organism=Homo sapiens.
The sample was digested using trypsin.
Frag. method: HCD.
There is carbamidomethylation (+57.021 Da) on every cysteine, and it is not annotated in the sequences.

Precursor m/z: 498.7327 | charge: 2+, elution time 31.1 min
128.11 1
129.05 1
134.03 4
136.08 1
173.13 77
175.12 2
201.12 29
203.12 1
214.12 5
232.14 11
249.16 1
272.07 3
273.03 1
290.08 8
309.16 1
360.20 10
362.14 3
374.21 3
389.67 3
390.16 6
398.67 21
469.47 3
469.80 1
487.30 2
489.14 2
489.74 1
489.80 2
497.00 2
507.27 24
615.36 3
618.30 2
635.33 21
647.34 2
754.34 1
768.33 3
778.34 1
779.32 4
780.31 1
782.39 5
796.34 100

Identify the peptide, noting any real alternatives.
SICQ(deam)FQGR
Confidence: 0.99

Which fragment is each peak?
a2 = 173.13, y1 = 175.12, b2 = 201.12, y2 = 232.14, CQ(deam) internal = 290.08, y3 = 360.20, y6-17(2+) = 390.16, y6(2+) = 398.67, y4 = 507.27, y6-17 = 779.32, y6 = 796.34